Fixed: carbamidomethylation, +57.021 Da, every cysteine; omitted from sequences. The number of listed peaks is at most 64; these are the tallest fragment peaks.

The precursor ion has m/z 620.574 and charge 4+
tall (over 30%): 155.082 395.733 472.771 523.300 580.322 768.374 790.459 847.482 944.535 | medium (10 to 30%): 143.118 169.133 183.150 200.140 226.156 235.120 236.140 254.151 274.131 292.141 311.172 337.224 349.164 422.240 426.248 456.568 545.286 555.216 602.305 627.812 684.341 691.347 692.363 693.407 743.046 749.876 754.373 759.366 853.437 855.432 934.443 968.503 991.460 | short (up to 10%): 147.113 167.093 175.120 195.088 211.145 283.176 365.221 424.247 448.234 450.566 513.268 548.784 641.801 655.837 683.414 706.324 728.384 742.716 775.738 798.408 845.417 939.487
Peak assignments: 175.120 -> y1 +R | 426.248 -> y4 +PGP | 523.300 -> y5 +P | 580.322 -> y6 +G | 693.407 -> y7 +I | 790.459 -> y8 +P | 395.733 -> y8²⁺ | 847.482 -> y9 +G | 424.247 -> y9²⁺ | 944.535 -> y10 +P | 472.771 -> y10²⁺ | 692.363 -> y15²⁺ | 749.876 -> y16²⁺ +D | 939.487 -> y20²⁺ | 742.716 -> y24³⁺ | 775.738 -> y25³⁺ +V | 155.082 -> b2 +GP | 254.151 -> b3 +V | 311.172 -> b4 +G | 545.286 -> b6 +PH | 602.305 -> b7 +G | 853.437 -> b10 +PPG | 548.784 -> b12²⁺ +KD | 627.812 -> b14²⁺ +GT | 768.374 -> b17²⁺ +SGH | 845.417 -> b19²⁺ +PG | 236.140 -> b3-H2O | 759.366 -> b17-H2O²⁺ | 226.156 -> a3 | 283.176 -> a4 | 167.093 -> internal-HG-CO | 183.150 -> internal-PI-CO | 195.088 -> internal-HG | 211.145 -> internal-PI | 235.120 -> internal-PH | 292.141 -> internal-GPH | 349.164 -> internal-GPHG | 365.221 -> internal-PGPI | 422.240 -> internal-PGPIG | 743.046 -> y24³⁺ 13C
Peptide: GPVGPHGPPGKDGTSGHPGPIGPPGPR (confident, 99%)
Formula: C109H167N35O32
Theoretical neutral mass: 2478.2516 Da
From protein: Collagen alpha-1(III) chain (Col3a1, P08121)
Organism: Mus musculus
Residues whose order the peaks leave open: G1-P2, P5-H6, P8-G10, G13-T14, S15-H17, P24-P26

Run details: The sample was obtained from Mus musculus. Cleaved with trypsin. These are HCD spectra acquired on Q Exactive.